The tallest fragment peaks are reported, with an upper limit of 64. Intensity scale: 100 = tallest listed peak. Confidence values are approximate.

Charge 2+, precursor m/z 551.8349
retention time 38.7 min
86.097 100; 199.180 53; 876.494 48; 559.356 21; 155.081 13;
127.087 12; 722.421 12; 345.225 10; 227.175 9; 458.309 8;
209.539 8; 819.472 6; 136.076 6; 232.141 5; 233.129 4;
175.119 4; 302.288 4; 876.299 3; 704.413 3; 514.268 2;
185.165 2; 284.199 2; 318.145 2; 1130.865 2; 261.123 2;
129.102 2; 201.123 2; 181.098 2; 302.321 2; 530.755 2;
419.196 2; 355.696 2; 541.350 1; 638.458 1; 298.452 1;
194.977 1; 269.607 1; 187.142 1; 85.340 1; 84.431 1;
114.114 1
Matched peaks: y1 175.119; y2 232.141; y3 345.225; y4 458.309; y5 559.356; y6 722.421; y7 819.472; y8 876.494; b2 227.175; b3 284.199; y5-H2O 541.350; y6-H2O 704.413; a2 199.180; GP-CO internal 127.087; GP internal 155.081; PY-CO internal 233.129; PY internal 261.123; GPY internal 318.145; GPYT internal 419.196; immonium L/I 86.097; immonium Y 136.076
Top hit: LIGPYTIIGR
Est. probability: 0.99
Calculated mass: 1101.6546 Da
Mass error: +0.6 ppm
Backbone bonds with an ion: 8 of 9
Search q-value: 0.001
Protein match: Superoxide dismutase [Cu-Zn] (G6F51_004661, A0A9P6X0Y0)
Position in protein: 105-114
Measured neutral mass: 1101.655 Da
Stretches of unproven order: none

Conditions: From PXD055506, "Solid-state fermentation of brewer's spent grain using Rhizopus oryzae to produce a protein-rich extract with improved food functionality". Organisms in this study: Hordeum vulgare and Rhizopus arrhizus. Sample details: treatment: solid-state fermentation with Rhizopus oryzae; material: brewer's spent grain. The digestion used trypsin. Acquisition: HCD on Q Exactive HF.